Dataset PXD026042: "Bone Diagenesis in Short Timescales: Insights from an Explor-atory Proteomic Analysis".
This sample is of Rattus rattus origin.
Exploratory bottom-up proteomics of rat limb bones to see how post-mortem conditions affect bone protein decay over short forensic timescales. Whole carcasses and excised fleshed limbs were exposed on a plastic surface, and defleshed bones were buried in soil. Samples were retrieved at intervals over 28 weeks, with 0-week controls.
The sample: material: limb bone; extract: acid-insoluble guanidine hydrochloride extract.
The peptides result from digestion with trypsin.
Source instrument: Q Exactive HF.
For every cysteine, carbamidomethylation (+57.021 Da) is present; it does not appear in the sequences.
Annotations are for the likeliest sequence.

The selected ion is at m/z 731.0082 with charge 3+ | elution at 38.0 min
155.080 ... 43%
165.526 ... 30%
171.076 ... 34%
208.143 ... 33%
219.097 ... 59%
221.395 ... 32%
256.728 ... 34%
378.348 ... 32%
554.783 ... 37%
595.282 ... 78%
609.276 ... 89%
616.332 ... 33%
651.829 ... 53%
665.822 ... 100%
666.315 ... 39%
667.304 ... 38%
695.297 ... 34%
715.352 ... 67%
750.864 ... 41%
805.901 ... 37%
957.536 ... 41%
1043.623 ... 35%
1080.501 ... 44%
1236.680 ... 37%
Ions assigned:
- y2, 219.097
- b7, 695.297
- b11, 1080.501
- b12^2+, 609.276
- b13^2+, 665.822
- b14^2+, 715.352
- b15^2+, 750.864
Ranking:
1. CGSGPVHISGQHLVAVEEDAE | fairly high, 90%
Calculated monoisotopic mass: 2190.0011 Da
Precursor error: +0.7 ppm
Precursor neutral mass: 2190.003 Da
Termini: one end was not made by the enzyme
Residues the ladder does not order: C1-H7, I8-Q11, V16-D19, A20-E21